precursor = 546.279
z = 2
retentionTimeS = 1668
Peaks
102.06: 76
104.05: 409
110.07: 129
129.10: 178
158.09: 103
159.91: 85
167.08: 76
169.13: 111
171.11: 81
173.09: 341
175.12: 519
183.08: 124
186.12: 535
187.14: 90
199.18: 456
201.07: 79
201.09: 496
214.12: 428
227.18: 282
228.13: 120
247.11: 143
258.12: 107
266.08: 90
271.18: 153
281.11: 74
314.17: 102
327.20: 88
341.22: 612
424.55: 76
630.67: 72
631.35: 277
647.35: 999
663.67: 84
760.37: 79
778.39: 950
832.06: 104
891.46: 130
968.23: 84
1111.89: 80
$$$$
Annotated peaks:
102.06: a1
104.05: imm M
158.09: y1-NH3
173.09: a2
175.12: y1
183.08: b2-H2O
201.09: b2
314.17: b3
647.35: y6
760.37: y7-H2O
778.39: y7
Rank 1: EAIMTGQSVR
Confidence: 90%
Mods: none | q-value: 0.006 | Protein match: Aspartate ammonia-lyase (aspA, A0A0D7XR97) | Organism: Bacillus amyloliquefaciens | Precursor neutral mass: 1090.543 Da | Order not fixed by the main ion series: E1-A2, T5-V9

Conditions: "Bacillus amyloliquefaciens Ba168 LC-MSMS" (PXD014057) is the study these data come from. The sample analysed here came from Bacillus amyloliquefaciens. Shotgun proteomic profiling of the secreted proteins of the biocontrol strain Bacillus amyloliquefaciens Ba168 to identify antimicrobial proteins active against apple blue mold (Penicillium expansum). A single culture supernatant protein sample was analysed; no comparative groups. Sample conditions: strain: Ba168 (CGMCC 6462); material: culture supernatant proteins; medium: inorganic nitrogen medium (glucose, ammonium sulfate); time: 72 h; extract: ammonium sulfate precipitate, tryptic digest. The digest was prepared with trypsin. Note that the instrument was Q Exactive.